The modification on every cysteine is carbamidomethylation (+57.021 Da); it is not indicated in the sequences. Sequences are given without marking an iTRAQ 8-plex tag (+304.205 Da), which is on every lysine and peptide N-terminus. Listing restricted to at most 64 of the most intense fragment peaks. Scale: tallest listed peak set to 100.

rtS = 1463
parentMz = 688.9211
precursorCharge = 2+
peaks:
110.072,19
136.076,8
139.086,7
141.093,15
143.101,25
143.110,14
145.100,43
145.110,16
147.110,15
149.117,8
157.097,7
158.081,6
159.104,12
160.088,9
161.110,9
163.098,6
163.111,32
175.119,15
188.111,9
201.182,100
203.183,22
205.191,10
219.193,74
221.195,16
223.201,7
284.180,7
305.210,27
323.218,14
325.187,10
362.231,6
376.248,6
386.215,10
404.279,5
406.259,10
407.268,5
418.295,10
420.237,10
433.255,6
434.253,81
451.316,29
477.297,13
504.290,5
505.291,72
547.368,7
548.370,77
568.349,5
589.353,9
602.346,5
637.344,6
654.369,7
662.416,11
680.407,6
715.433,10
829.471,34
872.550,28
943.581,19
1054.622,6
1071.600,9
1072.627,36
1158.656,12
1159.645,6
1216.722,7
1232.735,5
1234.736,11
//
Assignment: EAPLNPK 98%
Mods: only the fixed ones | Chemical formula: C48[13C]14H105N15[15N]2O17 | Monoisotopic mass: 1375.8285 Da | Cleavages seen: 6 of 6 | Measured neutral mass: 1375.828 Da | Termini: one end was not made by the enzyme | Order not shown by the fragments: none
Peaks accounted for: 434.253 -> b(1), 548.370 -> y(2), 505.291 -> b(2), 829.471 -> b(5), 451.316 -> y(1), 872.550 -> y(5), 305.210 -> whole tag, 943.581 -> y(6), 477.297 -> a(2), 662.416 -> y(3), 406.259 -> a(1), 325.187 -> internal PLN, 715.433 -> b(4), 680.407 -> precursor-NH3++, 602.346 -> b(3)

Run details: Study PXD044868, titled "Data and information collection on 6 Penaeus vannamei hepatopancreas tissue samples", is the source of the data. Taxonomy: Penaeus vannamei. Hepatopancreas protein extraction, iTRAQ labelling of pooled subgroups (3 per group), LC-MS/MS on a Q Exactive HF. The sample: material: hepatopancreas; treatment: white spot syndrome virus infection; time: 12 h post infection. Cleavage enzyme: trypsin. MS instrument: Q Exactive HF.